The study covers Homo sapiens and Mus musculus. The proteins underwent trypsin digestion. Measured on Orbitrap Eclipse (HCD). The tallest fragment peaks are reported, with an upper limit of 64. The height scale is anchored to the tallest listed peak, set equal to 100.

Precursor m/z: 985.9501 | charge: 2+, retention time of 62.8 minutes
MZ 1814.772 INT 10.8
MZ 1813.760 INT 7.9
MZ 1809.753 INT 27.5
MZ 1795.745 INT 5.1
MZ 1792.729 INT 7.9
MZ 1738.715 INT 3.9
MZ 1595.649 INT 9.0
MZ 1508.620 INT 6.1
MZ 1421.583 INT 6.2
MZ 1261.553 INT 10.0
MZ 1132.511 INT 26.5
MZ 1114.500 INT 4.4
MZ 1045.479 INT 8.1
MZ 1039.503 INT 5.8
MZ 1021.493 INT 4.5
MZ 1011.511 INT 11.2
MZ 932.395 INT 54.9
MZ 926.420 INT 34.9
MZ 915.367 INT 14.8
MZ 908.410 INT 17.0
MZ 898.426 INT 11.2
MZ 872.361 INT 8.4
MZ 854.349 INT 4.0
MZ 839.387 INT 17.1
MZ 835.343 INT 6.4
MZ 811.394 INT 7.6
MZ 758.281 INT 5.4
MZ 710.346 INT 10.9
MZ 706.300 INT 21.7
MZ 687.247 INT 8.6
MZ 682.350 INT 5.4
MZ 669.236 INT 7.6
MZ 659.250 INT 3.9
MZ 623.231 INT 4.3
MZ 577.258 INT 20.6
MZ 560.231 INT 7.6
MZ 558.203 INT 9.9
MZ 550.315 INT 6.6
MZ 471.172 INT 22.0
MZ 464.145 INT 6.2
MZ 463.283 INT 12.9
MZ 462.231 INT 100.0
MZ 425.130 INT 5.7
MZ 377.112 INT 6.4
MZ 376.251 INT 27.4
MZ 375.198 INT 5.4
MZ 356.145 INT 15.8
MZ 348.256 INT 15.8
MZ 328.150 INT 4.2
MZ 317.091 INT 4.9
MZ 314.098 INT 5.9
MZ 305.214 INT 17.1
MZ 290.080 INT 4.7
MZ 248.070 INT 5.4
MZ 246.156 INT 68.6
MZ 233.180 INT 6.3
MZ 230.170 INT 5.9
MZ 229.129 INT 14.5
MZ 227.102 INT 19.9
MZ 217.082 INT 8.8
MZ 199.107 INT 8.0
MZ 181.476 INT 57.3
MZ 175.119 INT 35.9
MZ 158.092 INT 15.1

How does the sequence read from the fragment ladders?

Neutral precursor mass: 1969.886 Da, from m/z 985.9501 at charge 2+.

y series read C-terminus first; origin at water plus a proton (19.018):
y1 175.119: +156.101 = R
y2 246.156: +71.037 = A
y3 375.198: +129.042 = E
y4 462.231: +87.033 = S
y5 577.258: +115.027 = D
y6 706.300: +129.042 = E
y7 835.343: +129.043 = E
y8 932.395: +97.052 = P
y9 1045.479: +113.084 = L/I
y10 1132.511: +87.032 = S
y11 1261.553: +129.042 = E
y12 1421.583: +160.030 = C(+57.02)
y13 1508.620: +87.037 = S
y14 1595.649: +87.029 = S
Difference between MH+ and the last y ion: 375.24 = A with the terminal +304.21

Beginning at a proton (1.007), read the b ions from the N-terminus:
b1 376.251: +375.244 = A with the terminal +304.21
b2 463.283: +87.032 = S
b3 550.315: +87.032 = S
b4 710.346: +160.031 = C(+57.02)
b5 839.387: +129.041 = E
b6 926.420: +87.033 = S
b7 1039.503: +113.083 = L/I

The peptide matched here is [+304.2071]-ASSC[+57.0215]ESIPEEDSEAR; its mass is calculated as 1969.886 Da. The ladders do not distinguish L from I.

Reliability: 99%
Fragment assignments:
y4: 462.231
y2: 246.156
y8: 932.395
y1: 175.119
b6: 926.420
b1: 376.251
y10: 1132.511
internal PEED: 471.172
y6: 706.300
y5: 577.258
internal PE: 227.102
b5: 839.387
tag ion: 305.214
b6-H2O: 908.410
internal PEE: 356.145
a1: 348.256
y1-NH3: 158.092
y8-NH3: 915.367
y2-NH3: 229.129
b2: 463.283
a7: 1011.511
a6: 898.426
b4: 710.346
y11: 1261.553
internal PEEDS: 558.203
y14: 1595.649
internal ES: 217.082
internal PEEDSE: 687.247
y9: 1045.479
internal PE-CO: 199.107
a5: 811.394
y5-NH3: 560.231
b3: 550.315
y7: 835.343
internal SC[+57.0215]E: 377.112
internal SSC[+57.0215]E: 464.145
y12: 1421.583
y13: 1508.620
b7: 1039.503
y3: 375.198
a4: 682.350
internal SC[+57.0215]: 248.070
internal C[+57.0215]E: 290.080
b7-H2O: 1021.493
y10-H2O: 1114.500